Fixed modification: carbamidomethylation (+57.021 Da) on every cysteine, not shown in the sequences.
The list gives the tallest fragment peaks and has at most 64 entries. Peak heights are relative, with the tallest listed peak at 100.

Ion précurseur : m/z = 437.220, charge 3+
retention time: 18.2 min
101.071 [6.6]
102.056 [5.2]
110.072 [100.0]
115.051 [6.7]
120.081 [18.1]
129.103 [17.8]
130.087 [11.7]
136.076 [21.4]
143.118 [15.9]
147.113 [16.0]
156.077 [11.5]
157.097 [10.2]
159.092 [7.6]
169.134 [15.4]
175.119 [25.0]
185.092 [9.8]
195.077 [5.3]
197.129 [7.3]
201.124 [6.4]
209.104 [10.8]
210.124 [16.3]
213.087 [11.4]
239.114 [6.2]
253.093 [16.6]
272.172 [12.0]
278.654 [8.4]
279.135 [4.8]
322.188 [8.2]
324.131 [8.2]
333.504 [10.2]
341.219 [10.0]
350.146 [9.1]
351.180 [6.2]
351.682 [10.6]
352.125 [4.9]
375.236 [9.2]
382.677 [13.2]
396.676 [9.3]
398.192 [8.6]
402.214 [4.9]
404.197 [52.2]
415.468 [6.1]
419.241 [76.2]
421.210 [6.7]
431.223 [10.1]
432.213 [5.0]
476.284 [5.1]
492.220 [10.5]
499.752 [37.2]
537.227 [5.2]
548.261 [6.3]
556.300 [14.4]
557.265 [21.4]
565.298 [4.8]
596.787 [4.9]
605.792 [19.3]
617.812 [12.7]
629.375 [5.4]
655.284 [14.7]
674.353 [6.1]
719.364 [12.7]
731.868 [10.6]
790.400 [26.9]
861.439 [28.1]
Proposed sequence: VPDHAAYHPFR
Est. probability: 0.99
Not ruled out: none close
Modifications: none; Elemental formula: C61H84N18O15; Monoisotopic mass: 1308.6364 Da; Intensity explained: 69%; Source protein: Inter-alpha-trypsin inhibitor heavy chain H4 (ITIH4, Q14624); Taxon: Homo sapiens; Order not fixed by the main ion series: none
Fragment annotation: imm(H) (110.072); y3 (419.241); y10+++ (404.197); y8++ (499.752); y7 (861.439); y6 (790.400); y1 (175.119); imm(Y) (136.076); y9++ (557.265); y10++ (605.792); imm(F) (120.081); int DH (253.093); y3++ (210.124); a2 (169.134); int PDHAAY (655.284); y4 (556.300); y5 (719.364); int PD (213.087); int HA (209.104); int PDHAA (492.220); y8+++ (333.504); y7++ (431.223); int PD-CO (185.092); int PDH (350.146); y4++ (278.654); int DHA (324.131); y2 (322.188); b2 (197.129); y9-H2O++ (548.261); y3-NH3 (402.214); y10-H2O++ (596.787)

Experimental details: Sample organism: Homo sapiens. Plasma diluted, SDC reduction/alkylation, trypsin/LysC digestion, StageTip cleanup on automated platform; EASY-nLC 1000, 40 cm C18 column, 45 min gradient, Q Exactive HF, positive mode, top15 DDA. Sample conditions: material: blood plasma. Acquired with HCD fragmentation.